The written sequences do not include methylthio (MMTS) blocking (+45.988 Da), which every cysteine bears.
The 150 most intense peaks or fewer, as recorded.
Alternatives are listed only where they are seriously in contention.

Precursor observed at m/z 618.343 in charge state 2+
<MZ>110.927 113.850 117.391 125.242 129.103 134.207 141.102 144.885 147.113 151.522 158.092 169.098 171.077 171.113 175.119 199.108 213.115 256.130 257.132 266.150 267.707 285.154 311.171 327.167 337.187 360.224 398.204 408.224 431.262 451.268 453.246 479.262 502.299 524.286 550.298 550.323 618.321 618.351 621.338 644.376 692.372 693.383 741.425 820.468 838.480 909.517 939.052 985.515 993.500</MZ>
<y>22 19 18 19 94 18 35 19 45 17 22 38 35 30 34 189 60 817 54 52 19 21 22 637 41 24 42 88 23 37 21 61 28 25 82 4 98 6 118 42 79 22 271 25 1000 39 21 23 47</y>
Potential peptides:
- (+27.99)-VAGAAPPAAAAAAAK | highly likely
Mods: formylation on the N-terminus
Elemental formula: C54H90N16O17
Share of listed intensity explained: 81%
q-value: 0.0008
Precursor neutral mass: 1234.671 Da
Annotated peaks: 129.103 -> y1-H2O, 141.102 -> internal AP-CO, 147.113 -> y1, 169.098 -> internal AP, 171.113 -> a2, 199.108 -> b2, 256.130 -> b3, 257.132 -> b3 isotope, 266.150 -> internal APP, 285.154 -> internal AAAA, 311.171 -> internal PAAA, 327.167 -> b4, 337.187 -> internal AAPP, 360.224 -> y4, 398.204 -> b5, 408.224 -> internal PPAAA, 431.262 -> y5, 453.246 -> internal PAAAAA, 479.262 -> internal PPAAAA, 502.299 -> y6, 644.376 -> y8, 741.425 -> y9, 838.480 -> y10, 909.517 -> y11

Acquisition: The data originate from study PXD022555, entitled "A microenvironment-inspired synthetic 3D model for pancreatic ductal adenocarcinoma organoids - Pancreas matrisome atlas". Sample from Mus musculus. Atlas of the normal mouse pancreas matrisome, built to inform a synthetic 3D matrix for pancreatic ductal adenocarcinoma organoids. Extracellular matrix proteins from normal pancreata of 10 C57BL/6 mice were profiled by label-free LC-MS/MS. Experimental condition: strain: C57BL/6; material: pancreas; health: normal; extract: extracellular matrix proteins. Cleavage enzyme: trypsin. The instrument used was Q Exactive HF-X.